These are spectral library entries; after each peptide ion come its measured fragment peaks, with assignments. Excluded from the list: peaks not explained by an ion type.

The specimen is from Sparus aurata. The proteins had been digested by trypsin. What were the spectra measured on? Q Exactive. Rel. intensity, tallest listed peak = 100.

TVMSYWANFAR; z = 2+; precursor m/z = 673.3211
104.053=34.2 M immonium
136.076=20.4 Y immonium
159.091=18.7 W immonium
173.128=100.0 a2
201.123=47.5 b2
578.302=38.6 y5
764.378=53.6 y6
927.436=25.6 y7
1014.475=25.8 y8
1145.513=32.4 y9
Posterior probability: 0.99

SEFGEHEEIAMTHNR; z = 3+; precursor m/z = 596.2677
175.119=36.4 y1
189.087=100.0 a2
217.082=64.0 b2
241.081=15.8 internal-EE-H2O
259.092=21.7 internal-EE
267.109=19.5 internal-EH
329.658=13.1 y5^2+
426.220=14.8 y3
527.268=53.1 y4
619.292=17.1 y10^2+
658.311=46.7 y5
729.345=64.8 y6
785.857=26.4 y13^2+
786.357=35.8 y13^2+ isotope
842.429=34.9 y7
945.358=38.9 b8
971.473=36.5 y8
1058.435=17.4 b9
1100.515=45.8 y9
Posterior probability: 0.99

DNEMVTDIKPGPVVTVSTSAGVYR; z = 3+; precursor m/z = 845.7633
213.050=29.1 b2-NH3
230.076=48.7 b2
316.150=20.4 internal-VTD
342.092=21.3 b3-NH3
359.119=100.0 b3
450.270=28.7 internal-PGPVV
490.159=24.9 b4
494.271=36.5 y4
565.309=21.9 y5
652.339=28.3 y6
745.403=26.6 y15^2+
753.389=20.6 y7
840.418=95.9 y8
939.489=35.6 y9
974.031=23.4 y19^2+
1021.498=68.9 b20^2+
1040.536=31.9 y10
1139.604=26.8 y11
1489.796=97.5 y15
Posterior probability: 0.99